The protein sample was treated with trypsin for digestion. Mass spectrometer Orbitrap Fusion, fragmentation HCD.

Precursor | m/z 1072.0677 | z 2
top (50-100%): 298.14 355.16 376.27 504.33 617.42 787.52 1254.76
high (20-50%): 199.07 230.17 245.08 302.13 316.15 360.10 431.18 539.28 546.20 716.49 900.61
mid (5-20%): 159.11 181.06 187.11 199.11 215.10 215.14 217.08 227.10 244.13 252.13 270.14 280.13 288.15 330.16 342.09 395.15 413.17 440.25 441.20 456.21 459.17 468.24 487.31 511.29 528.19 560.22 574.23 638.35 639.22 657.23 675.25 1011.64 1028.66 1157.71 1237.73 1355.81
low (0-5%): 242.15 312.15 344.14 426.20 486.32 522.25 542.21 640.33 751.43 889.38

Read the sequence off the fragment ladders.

Taking the precursor at m/z 1072.0677 with its charge of 2+, we get a neutral mass of 2142.121 Da.

Start at 19.018 (water plus a proton) and follow the y series from the C-terminus:
y1 376.27: +357.25 = K(+229.16)
y2 504.33: +128.06 = Q
y3 617.42: +113.09 = L/I
y4 716.49: +99.07 = V
y5 787.52: +71.03 = A
y6 900.61: +113.09 = L/I
y7 1028.66: +128.05 = Q
y8 1157.71: +129.05 = E
y9 1254.76: +97.05 = P
y10 1355.81: +101.05 = T
Going from the last y ion to the whole peptide (MH+): 787.32 = a stretch of undetermined residues

Here is the b series, read from the N-terminus and starting from a proton (1.007):
b2 217.08: +216.07 = a gap that fits D + T, or E + S (order open)
b3 316.15: +99.07 = V
b4 431.18: +115.03 = D
b5 560.22: +129.04 = E
b6 675.25: +115.03 = D
b8 889.38: +214.13 = a gap that fits L/I + T (order open)

Across the two ladders, b 675.25 to the complement of y 1355.81: 113.08 = L/I

Reading, N- to C-terminus: [216.07]VDEDLTPEQLAVLQK(tmt) (unresolved stretches are given as masses). L is written for L/I.

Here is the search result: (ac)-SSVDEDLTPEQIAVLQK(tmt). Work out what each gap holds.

Gap 216.07 -> (ac)-SS (216.075)
The peptide's calculated mass is 2142.126 Da.

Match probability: 0.99
Peak labels:
internal-SV-CO	159.11
internal-SV	187.11
b2-H2O	199.07
internal-TP	199.11
internal-VD	215.10
internal-LT	215.14
b2	217.08
internal-PE	227.10
tag ion	230.17
internal-QI	242.15
internal-DE	245.08
a3	288.15
b3-H2O	298.14
internal-SVD	302.13
internal-DLT-H2O	312.15
b3	316.15
internal-DLT	330.16
internal-DED-H2O	342.09
internal-VDE	344.14
internal-PEQ	355.16
internal-DED	360.10
y1	376.27
b4-H2O	413.17
b4	431.18
internal-TPEQ	456.21
internal-VDED	459.17
internal-PEQI	468.24
y2-H2O	486.32
y2-NH3	487.31
y2	504.33
internal-PEQIA	539.28
b5-H2O	542.21
b5	560.22
y3	617.42
internal-PEQIAV	638.35
b6-H2O	657.23
b6	675.25
y4	716.49
y5	787.52
b8	889.38
y6	900.61
y7-NH3	1011.64
y7	1028.66
y8	1157.71
y9-NH3	1237.73
y9	1254.76
y10	1355.81